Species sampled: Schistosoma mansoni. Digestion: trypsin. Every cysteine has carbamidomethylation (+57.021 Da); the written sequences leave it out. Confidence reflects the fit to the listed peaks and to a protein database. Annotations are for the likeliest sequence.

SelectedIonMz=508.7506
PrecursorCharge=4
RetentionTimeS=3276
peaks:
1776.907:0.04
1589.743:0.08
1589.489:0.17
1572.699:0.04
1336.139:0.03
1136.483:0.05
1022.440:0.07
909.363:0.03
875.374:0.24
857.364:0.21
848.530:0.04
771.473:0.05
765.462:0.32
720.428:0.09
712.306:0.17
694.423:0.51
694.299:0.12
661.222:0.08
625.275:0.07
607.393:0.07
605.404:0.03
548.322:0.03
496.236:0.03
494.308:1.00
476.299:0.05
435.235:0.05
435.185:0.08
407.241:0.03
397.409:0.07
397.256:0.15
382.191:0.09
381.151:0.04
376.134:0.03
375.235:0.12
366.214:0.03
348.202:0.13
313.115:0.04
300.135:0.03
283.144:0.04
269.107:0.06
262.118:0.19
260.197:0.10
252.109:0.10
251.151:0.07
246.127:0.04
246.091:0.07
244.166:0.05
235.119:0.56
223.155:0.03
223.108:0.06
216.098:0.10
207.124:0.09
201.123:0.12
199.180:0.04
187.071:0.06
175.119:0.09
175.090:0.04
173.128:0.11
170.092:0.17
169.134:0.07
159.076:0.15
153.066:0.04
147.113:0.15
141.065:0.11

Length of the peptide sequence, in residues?
17 residues.

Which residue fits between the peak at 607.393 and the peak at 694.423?
The residue mass of serine (S) is 87.032, which matches the gap of 87.030.

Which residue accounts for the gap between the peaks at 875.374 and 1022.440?
Between the peaks lies a gap of 147.066, matching phenylalanine (F), for which the residue mass is 147.068.

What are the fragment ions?
y1+ at 147.113, y2+ at 260.197, y3+ at 397.256, y4+ at 494.308, y5+ at 607.393, y6+ at 694.423, y7+ at 765.462, b3+ at 382.191, b4+ at 496.236, b5+ at 625.275, b6+ at 712.306, b7+ at 875.374, b8+ at 1022.440, b9+ at 1136.483, y4-H2O+ at 476.299, b6-H2O+ at 694.299, b7-H2O+ at 857.364, AS-H2O internal at 141.065, AS internal at 159.076, SL-CO internal at 173.128, SL internal at 201.123, PH-CO internal at 207.124, HL-CO internal at 223.155, PH internal at 235.119, NM internal at 246.091, HL internal at 251.151, HN internal at 252.109, FN internal at 262.118, MH internal at 269.107, LPH internal at 348.202, HNE internal at 381.151, SLPH internal at 435.235

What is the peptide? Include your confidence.
  LMHNESYFNMASLPHLK (0.99)